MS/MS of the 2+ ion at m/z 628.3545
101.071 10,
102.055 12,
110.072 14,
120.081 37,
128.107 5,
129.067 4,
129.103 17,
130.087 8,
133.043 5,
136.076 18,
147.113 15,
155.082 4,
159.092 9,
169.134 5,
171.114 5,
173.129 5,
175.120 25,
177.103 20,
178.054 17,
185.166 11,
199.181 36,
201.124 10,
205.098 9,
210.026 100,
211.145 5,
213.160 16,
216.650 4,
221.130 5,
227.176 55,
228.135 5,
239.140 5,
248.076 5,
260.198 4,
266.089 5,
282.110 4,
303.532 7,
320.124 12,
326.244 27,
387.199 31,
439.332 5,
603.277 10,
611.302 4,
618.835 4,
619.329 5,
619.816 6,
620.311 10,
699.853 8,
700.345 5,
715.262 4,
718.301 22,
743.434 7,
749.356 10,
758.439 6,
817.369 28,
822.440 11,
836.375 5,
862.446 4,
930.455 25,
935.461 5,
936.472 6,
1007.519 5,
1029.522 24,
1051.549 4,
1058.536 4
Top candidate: ILVLVDTDPDR, 0.99
Modifications: none | Chemical formula: C55H94N14O19 | Error: +9.9 ppm | Bond coverage: 7 of 10 | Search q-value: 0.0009 | Source protein: General stress protein (KB449_26840, A0ABT6TP53) | Protein positions: 143-153 | Measured neutral mass: 1254.694 Da
Identified fragments: 175.120 y(1) | 199.181 a(2) | 227.176 b(2) | 326.244 b(3) | 387.199 y(3) | 439.332 b(4) | 603.277 y(5) | 718.301 y(6) | 817.369 y(7) | 930.455 y(8) | 1029.522 y(9)

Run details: Origin (species): Cohnella sp. Recorded for this sample: strain: 56 VKM B-36720; genome: JAZDQE000000000; material: culture supernatant (secretome); extract: in-gel tryptic digest. Peptides were produced with trypsin as the protease. The fragmentation method was HCD, and the measurements were made on Q Exactive HF.